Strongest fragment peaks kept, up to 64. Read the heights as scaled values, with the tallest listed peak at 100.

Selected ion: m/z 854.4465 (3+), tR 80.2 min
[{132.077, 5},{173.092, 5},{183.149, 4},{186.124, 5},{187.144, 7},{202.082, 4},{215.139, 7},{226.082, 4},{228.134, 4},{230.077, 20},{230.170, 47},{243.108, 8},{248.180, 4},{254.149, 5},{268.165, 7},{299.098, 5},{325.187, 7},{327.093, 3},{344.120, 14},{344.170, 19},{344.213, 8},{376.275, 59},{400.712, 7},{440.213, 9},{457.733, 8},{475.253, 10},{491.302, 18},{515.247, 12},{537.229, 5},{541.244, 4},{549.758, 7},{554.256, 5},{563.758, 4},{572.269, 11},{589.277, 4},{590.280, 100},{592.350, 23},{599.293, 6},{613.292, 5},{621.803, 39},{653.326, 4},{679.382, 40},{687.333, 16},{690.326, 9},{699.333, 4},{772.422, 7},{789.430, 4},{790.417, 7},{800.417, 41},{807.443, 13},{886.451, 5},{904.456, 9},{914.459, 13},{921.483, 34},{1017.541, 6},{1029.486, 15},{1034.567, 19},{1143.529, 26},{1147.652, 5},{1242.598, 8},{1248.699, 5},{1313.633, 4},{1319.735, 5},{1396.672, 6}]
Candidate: [TMT6plex]-NMDPLNDNVATLLNQSTDK[TMT6plex] (very high)
PTMs: a TMT 6/10/11-plex tag on the N-terminus and a TMT 6/10/11-plex tag on K19
Chemical formula: C102[13C]8H183N27[15N]2O38S
Precursor error: -1.2 ppm
Explained intensity: 78%
Cleavages seen: 18 of 18
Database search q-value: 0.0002
Species: Oreochromis niloticus
Residues whose order the peaks leave open: none
Fragment matches:
- 173.092: int. AT
- 187.144: int. TL-CO
- 202.082: int. ND-CO
- 215.139: int. TL
- 228.134: int. LN
- 230.077: int. ND
- 230.170: intact tag
- 243.108: int. NQ
- 325.187: int. PLN
- 344.120: int. NDN
- 344.213: b1
- 376.275: y1
- 440.213: int. DPLN
- 475.253: b2
- 491.302: y2
- 554.256: int. PLNDN
- 572.269: b3-H2O
- 590.280: b3
- 592.350: y3
- 653.326: int. PLNDNV
- 679.382: y4
- 687.333: b4
- 772.422: a5
- 789.430: y5-H2O
- 790.417: y5-NH3
- 800.417: b5
- 807.443: y5
- 904.456: y6-NH3
- 914.459: b6
- 921.483: y6
- 1017.541: y7-NH3
- 1029.486: b7
- 1034.567: y7
- 1143.529: b8
- 1147.652: y8
- 1242.598: b9
- 1248.699: y9
- 1313.633: b10
- 1319.735: y10
- 1396.672: b11-H2O

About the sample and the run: Sample species: Oreochromis niloticus niloticus. Experimental condition: fraction: 10. Proteins were digested with trypsin. MS instrument: Q Exactive | fragmentation: HCD.